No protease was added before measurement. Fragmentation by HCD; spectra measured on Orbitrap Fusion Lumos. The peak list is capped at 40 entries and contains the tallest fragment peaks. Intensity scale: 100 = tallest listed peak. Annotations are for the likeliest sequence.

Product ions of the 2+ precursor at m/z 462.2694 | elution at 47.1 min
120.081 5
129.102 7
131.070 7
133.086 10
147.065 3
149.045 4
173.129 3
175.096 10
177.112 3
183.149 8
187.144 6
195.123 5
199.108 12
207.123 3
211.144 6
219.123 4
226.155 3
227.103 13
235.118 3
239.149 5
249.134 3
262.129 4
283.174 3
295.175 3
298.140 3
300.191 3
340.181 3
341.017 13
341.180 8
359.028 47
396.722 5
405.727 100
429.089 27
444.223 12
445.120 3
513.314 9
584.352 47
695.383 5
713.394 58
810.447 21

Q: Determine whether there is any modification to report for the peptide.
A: Nope.

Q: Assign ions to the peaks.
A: a2 at 183.149; internal-PE-CO at 199.108; b2 at 211.144; internal-PE at 227.103; internal-PEA at 298.140; y3 at 300.191; b8^2+ at 396.722; y8^2+ at 405.727; y5 at 513.314; y6 at 584.352; y7-H2O at 695.383; y7 at 713.394; y8 at 810.447

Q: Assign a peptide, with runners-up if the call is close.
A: LPEAGRPAL - 99%

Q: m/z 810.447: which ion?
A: m/z 810.447 is y8: the last 8 residues (PEAGRPAL), charge 1+.

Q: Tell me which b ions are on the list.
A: b2 and b8.